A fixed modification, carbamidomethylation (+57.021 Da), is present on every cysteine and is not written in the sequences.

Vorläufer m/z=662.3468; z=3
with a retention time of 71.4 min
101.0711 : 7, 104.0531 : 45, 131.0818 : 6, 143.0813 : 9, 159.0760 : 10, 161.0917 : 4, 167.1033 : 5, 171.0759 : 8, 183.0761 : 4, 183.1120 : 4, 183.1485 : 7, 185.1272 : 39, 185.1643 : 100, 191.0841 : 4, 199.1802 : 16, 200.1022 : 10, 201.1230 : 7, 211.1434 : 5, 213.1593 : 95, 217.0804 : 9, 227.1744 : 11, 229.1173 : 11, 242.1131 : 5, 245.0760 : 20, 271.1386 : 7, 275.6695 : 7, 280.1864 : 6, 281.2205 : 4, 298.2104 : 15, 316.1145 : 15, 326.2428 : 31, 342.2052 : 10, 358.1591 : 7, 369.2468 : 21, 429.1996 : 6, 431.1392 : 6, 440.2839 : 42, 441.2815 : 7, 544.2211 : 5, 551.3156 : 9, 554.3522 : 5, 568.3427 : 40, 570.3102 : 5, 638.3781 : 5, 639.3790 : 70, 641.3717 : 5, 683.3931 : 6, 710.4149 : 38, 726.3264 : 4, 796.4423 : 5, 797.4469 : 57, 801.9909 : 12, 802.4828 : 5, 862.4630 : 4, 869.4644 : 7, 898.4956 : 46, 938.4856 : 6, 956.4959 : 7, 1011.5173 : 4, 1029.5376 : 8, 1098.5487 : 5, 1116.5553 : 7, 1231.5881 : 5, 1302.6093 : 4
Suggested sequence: IVILDEADSMTSAAQAALR[+10.0083]
Match probability: 99%
Modified residues: a heavy SILAC label on R19
Theoretical neutral mass: 1984.0175 Da
Share of listed intensity explained: 86%
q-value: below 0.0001
Protein match: Replication factor C subunit 4 (RFC4, P35249)
Residues: 146-164
Labelled peaks: Q immonium at 101.0711; M immonium at 104.0531; internal-SA-CO at 131.0818; internal-AA at 143.0813; internal-SA at 159.0760; y1 at 185.1272; a2 at 185.1643; internal-IL-CO at 199.1802; internal-AQ at 200.1022; internal-LD-CO at 201.1230; b2 at 213.1593; internal-DE-CO at 217.0804; internal-IL at 227.1744; internal-LD at 229.1173; internal-DE at 245.0760; internal-AAQ at 271.1386; y2 at 298.2104; internal-DEA at 316.1145; b3 at 326.2428; internal-LDE at 358.1591; y3 at 369.2468; internal-LDEA at 429.1996; internal-DEAD at 431.1392; y4 at 440.2839; y5-NH3 at 551.3156; b5 at 554.3522; y5 at 568.3427; y6 at 639.3790; b6 at 683.3931; y7 at 710.4149; y8 at 797.4469; b8 at 869.4644; y9 at 898.4956; b9-H2O at 938.4856; b9 at 956.4959; y10-H2O at 1011.5173; y10 at 1029.5376; y11-H2O at 1098.5487; y12 at 1231.5881

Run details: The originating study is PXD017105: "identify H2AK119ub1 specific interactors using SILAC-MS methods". The biological source of the sample is Homo sapiens. The sample: strain: HEK293T; material: nuclear extract pull-down; extract: mononucleosome pull-down, in-gel digest; bait: H2AK119ub1 mononucleosome and unmodified H2A mononucleosome mixed. The protease here was trypsin. Tandem mass spectra were obtained on Q Exactive by means of HCD fragmentation.